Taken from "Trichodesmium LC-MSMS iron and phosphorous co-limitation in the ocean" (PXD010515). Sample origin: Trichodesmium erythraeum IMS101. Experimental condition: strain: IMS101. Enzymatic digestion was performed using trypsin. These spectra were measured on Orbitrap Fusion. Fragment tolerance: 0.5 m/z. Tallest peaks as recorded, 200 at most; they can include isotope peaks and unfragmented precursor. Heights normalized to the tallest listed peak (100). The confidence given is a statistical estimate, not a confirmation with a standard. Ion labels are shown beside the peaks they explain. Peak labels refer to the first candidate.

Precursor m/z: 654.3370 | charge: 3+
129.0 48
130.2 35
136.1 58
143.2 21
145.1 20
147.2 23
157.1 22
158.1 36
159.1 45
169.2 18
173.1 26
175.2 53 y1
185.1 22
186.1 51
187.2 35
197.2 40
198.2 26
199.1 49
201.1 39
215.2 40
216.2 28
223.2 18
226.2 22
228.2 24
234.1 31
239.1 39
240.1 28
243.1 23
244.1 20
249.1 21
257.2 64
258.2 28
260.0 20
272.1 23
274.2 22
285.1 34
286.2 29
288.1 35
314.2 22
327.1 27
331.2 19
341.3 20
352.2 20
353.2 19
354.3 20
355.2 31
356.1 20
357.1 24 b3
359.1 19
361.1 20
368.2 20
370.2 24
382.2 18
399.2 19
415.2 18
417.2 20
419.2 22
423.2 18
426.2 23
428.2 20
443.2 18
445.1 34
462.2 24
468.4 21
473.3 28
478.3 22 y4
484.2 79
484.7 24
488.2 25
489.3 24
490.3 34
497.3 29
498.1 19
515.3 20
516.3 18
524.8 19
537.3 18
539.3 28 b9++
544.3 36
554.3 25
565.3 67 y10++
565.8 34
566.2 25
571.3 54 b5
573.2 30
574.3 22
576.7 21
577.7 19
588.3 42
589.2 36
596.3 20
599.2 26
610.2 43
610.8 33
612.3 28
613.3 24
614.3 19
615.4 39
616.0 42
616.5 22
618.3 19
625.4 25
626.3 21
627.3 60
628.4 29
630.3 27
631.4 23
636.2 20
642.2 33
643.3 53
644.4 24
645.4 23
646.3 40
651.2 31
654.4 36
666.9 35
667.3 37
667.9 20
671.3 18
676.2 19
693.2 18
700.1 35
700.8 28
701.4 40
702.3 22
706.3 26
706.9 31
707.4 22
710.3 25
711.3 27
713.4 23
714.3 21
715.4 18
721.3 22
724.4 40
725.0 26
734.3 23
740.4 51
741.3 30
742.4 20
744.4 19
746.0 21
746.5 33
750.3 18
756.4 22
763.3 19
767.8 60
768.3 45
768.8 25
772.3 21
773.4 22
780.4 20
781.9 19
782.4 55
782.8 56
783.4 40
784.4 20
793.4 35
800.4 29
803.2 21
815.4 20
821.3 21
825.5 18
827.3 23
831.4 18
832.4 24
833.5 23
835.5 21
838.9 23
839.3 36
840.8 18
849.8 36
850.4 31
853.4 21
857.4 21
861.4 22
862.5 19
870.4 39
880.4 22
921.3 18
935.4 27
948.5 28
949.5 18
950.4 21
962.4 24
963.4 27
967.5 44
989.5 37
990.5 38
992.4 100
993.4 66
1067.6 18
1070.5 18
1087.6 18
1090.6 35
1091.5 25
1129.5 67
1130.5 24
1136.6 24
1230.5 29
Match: ERATLFDMIVLPPDMGR
How sure: 60%
Runners-up: nothing close
Observed mass: 1959.989 Da